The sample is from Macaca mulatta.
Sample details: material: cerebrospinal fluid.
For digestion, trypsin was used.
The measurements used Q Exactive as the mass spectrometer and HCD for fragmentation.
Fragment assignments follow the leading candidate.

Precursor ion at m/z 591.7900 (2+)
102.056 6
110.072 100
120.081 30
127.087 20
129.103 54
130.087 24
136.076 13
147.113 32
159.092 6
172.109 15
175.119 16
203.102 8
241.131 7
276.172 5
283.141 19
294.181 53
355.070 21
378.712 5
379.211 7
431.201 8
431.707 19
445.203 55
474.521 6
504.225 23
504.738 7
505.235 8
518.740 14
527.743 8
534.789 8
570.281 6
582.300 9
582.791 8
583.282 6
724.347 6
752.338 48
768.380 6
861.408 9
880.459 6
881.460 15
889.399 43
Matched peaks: 110.072 -> H immonium; 120.081 -> F immonium; 129.103 -> y(1)-18; 130.087 -> y(1)-17; 147.113 -> y(1); 241.131 -> b(2)-17; 276.172 -> y(2)-18; 294.181 -> y(2); 445.203 -> b(7)(2+); 504.225 -> b(4); 518.740 -> b(8)(2+); 582.791 -> precursor-18(2+); 583.282 -> precursor-17(2+); 724.347 -> a(6); 752.338 -> b(6); 861.408 -> a(7); 889.399 -> b(7)
Top hit: TRMDTFHFK (95%)
Modifications: none
Formula: C53H79N15O14S
Matched intensity: 68%
Backbone bonds with an ion: 4 of 8
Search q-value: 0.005